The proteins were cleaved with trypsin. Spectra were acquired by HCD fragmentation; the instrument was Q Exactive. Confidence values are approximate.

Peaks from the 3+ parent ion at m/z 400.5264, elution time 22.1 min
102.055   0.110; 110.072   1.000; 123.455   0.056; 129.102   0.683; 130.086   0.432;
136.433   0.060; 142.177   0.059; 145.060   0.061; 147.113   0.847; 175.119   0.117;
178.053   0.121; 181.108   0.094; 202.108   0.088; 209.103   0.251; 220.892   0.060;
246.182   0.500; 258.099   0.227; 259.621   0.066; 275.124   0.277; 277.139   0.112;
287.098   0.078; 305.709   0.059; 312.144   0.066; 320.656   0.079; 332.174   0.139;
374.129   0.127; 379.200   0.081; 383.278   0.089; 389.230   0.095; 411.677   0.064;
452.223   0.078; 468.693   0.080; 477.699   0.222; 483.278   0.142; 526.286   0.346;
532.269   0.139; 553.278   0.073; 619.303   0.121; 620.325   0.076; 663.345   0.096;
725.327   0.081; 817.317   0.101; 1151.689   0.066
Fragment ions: 110.072 (imm(H)), 147.113 (y1), 129.102 (y1-18), 246.182 (y2), 130.086 (y1-17), 209.103 (b2), 477.699 (b9^2+), 532.269 (y5), 374.129 (int(SGND)), 619.303 (y6), 102.055 (imm(E)), 181.108 (y3^2+), 725.327 (b7), 468.693 (b9-18^2+), 287.098 (int(GND)), 452.223 (b4), 411.677 (b8-17^2+), 145.060 (int(SG))
Sequence: HAKDESGNDVK
Assignment confidence: firm, 99%
Formula: C48H78N16O20 | Calculated mass: 1198.5578 Da | Matched intensity: 64% | Cleavages seen: 8 of 10